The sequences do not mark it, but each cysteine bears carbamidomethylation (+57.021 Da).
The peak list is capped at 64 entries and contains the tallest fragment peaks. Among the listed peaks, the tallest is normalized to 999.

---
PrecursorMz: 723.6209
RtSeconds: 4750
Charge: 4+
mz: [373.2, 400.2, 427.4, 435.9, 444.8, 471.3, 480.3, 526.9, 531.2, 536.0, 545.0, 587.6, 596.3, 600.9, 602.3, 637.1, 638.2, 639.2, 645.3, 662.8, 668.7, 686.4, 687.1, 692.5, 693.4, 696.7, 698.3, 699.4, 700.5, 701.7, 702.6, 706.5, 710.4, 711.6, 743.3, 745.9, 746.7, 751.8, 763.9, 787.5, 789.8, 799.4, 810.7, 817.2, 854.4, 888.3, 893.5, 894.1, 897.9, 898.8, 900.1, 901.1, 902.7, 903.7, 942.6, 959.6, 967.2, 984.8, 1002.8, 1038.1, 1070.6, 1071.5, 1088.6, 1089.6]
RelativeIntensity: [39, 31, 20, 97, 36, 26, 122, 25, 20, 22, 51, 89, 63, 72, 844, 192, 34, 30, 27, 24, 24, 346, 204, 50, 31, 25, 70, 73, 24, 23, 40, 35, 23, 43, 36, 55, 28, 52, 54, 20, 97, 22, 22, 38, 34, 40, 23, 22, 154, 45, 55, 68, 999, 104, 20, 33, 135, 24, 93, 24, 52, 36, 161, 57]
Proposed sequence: QNTTSAITAAEPESLVVPIHVQGDHDR(+6) (confidence 0.90)
Molecular formula: C116[13C]6H197N37O44; Precursor error: +1.0 ppm; Source protein: Uncharacterized protein YER034W (YER034W, P40022); Location: 132-158; Protein's organism: Saccharomyces cerevisiae; Order not fixed by the main ion series: Q1-T8, P12-E13, L15-R27
Peak labels:
* 745.9 = y_13++
* 789.8 = y_14++
* 902.7 = y_16++
* 602.3 = y_16+++
* 967.2 = y_17++
* 1002.8 = y_18++
* 1038.1 = y_19++
* 888.3 = b_9
* 959.6 = b_10
* 480.3 = b_10++
* 686.4 = y_19-H2O+++
* 1088.6 = b_11 or y_20++

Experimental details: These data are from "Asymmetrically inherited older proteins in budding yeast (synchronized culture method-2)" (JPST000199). Species sampled: Saccharomyces cerevisiae. Sample details: run type: fraction series; material: mother cells; time: one synchronized cell cycle from virgin G1 cells; fraction: 6. Digestion protease: trypsin. The data come from LTQ Orbitrap. MS2 resolution: low (0.5 m/z tolerance).